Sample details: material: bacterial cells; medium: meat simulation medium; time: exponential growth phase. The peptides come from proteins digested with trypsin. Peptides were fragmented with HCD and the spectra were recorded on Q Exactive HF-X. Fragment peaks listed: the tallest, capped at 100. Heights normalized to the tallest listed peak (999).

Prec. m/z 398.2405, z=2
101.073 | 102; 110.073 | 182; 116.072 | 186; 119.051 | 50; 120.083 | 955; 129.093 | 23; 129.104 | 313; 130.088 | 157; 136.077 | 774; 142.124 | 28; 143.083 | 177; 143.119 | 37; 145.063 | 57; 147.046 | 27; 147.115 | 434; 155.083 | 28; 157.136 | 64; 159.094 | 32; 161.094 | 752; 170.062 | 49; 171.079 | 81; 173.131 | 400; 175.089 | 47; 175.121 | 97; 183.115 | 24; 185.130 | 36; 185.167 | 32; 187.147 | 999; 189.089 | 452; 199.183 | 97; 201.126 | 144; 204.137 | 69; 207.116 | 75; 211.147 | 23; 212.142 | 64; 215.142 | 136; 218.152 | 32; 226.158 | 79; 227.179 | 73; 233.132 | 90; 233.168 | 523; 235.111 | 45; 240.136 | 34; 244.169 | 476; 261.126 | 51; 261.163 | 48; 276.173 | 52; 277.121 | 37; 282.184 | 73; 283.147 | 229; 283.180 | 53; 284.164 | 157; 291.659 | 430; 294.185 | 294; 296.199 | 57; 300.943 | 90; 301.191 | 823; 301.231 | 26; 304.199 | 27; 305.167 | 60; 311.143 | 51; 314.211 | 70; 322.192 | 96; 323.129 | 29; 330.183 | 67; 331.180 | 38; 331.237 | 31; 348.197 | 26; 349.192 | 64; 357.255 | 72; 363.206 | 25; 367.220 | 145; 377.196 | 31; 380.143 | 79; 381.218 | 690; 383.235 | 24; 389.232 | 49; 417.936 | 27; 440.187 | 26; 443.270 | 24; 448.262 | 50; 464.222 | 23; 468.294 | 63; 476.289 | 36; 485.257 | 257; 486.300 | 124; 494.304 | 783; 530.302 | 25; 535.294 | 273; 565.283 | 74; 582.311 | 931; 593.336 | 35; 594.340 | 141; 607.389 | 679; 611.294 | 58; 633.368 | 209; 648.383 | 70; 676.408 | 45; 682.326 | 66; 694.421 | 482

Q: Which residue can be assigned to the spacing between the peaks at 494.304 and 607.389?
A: Between the peaks lies a gap of 113.085, matching leucine or isoleucine (L/I), for which the residue mass is 113.084.

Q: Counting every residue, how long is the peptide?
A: 7 residues in total.

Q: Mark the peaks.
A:
- imm. F, 120.083
- y1-H2O, 129.104
- y1-NH3, 130.088
- y1, 147.115
- a2, 161.094
- b2-H2O, 171.079
- b2, 189.089
- y2-H2O, 276.173
- b3-H2O, 284.164
- y2, 294.185
- internal SII-H2O, 296.199
- y5²⁺, 304.199
- internal SII, 314.211
- internal ISF-H2O, 330.183
- internal ISF, 348.197
- y3-H2O, 363.206
- y3, 381.218
- prec-H2O²⁺, 389.232
- y4-H2O, 476.289
- y4, 494.304
- y5, 607.389
- y6-H2O, 676.408
- y6, 694.421

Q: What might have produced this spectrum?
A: TSIISFK
Match confidence: 99%